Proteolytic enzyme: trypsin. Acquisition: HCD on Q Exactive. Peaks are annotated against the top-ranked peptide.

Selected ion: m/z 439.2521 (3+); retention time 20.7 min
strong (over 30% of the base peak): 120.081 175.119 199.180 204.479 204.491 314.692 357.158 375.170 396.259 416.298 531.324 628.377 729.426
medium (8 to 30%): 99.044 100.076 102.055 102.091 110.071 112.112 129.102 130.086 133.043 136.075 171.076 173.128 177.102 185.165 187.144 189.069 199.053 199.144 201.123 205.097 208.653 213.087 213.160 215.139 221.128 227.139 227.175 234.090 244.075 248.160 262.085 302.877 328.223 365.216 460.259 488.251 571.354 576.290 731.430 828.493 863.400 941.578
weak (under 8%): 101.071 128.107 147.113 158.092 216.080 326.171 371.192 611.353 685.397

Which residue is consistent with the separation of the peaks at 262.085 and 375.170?
They sit 113.085 apart, and that matches leucine or isoleucine (L/I) (residue mass 113.084).

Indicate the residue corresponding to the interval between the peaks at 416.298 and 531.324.
They sit 115.026 apart, and that matches aspartate (D) (residue mass 115.027).

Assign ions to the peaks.
y1 = 175.119, y3 = 416.298, y3++ = 208.653, y4 = 531.324, y5 = 628.377, y5++ = 314.692, y6 = 729.426, y6++ = 365.216, y7 = 828.493, y8 = 941.578, b2 = 262.085, b3 = 375.170, b4 = 488.251, y1-NH3 = 158.092, y5-NH3 = 611.353, b2-H2O = 244.075, b3-H2O = 357.158, a1 = 133.043, a2 = 234.090, a4 = 460.259, int. VT-CO = 173.128, int. LV-CO = 185.165, int. TL-CO = 187.144, int. LL-CO = 199.180, int. VT = 201.123, int. PD = 213.087, int. LV = 213.160, int. TL = 215.139, int. LL = 227.175, int. PDL = 326.171, int. TLL = 328.223

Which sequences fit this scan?
C(cam)TLLVTPDLKR
P(correct): 0.99

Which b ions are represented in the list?
b2, b3 and b4.

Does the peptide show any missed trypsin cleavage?
Cleavage did not occur after K10; the total is 1.

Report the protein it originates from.
Myomesin 2 (Myom2, Q14BI5), residues 299 to 309.

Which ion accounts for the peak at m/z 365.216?
Peak m/z 365.216 -> y6++: the last 6 residues (TPDLKR), charge 2+.